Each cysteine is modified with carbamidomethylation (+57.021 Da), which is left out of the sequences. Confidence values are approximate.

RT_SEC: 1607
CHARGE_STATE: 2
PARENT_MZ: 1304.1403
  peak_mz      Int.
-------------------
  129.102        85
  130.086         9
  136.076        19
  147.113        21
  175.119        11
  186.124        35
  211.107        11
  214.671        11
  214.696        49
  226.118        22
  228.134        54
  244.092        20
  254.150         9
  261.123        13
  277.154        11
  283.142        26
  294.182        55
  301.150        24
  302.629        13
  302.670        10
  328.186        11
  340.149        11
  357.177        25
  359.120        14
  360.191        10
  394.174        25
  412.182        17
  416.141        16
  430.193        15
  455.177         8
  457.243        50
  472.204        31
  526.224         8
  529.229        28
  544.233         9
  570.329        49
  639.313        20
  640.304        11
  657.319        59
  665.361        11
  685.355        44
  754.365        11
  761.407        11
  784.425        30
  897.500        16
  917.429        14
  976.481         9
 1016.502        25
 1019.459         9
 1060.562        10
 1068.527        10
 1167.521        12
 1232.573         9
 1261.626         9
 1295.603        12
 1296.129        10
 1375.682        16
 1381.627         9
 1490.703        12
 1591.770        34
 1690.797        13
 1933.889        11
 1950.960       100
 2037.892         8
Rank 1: LNEDGKPYVTDNSNYIVDLYFK
Match confidence: secure, 99%
Modifications: none; Molecular formula: C119H175N27O39; Share of listed intensity explained: 79%; Backbone bonds with an ion: 19 of 21; Taxon: Brachypodium distachyon; Observed mass: 2606.266 Da; Order not fixed by the main ion series: L1-N2, S13-N14
Explained peaks:
mz,ion
129.102,y1-H2O
130.086,y1-NH3
136.076,imm(Y)
147.113,y1
186.124,int(GK)
211.107,b2-NH3
228.134,b2
244.092,int(NE)
261.123,int(PY)
277.154,y2-NH3
294.182,y2
301.150,int(DGK)
328.186,int(IVD)
340.149,b3-NH3
357.177,b3
359.120,int(NED)
360.191,int(PYV)
416.141,int(NEDG)
430.193,int(EDGK)
455.177,b4-NH3
457.243,y3
472.204,b4
529.229,b5
570.329,y4
639.313,b6-H2O
640.304,b6-NH3
657.319,b6
685.355,y5
754.365,b7
784.425,y6
897.500,y7
917.429,b8
1016.502,b9
1019.459,b18^2
1060.562,y8
1068.527,y18^2
1232.573,b11
1261.626,y10
1295.603,p-NH3^2
1375.682,y11
1490.703,y12
1591.770,y13
1933.889,y16-NH3
1950.960,y16

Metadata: The biological material was derived from Brachypodium distachyon. The study looks for proteins that interact with the Brachypodium distachyon Regulator of Stress and Flowering protein (BdRFS) in healthy leaf tissue. An N-terminally His-SUMO-tagged BdRFS, truncated by its first 45 residues to make it soluble, was used as bait for co-immunoprecipitation, and the eluted proteins were identified by LC-MS/MS. Sample conditions: material: leaf; health: healthy; extract: co-immunoprecipitation eluate, in-gel trypsin digest. Digestion: trypsin. Fragmentation was carried out by HCD, with Q Exactive HF as the instrument.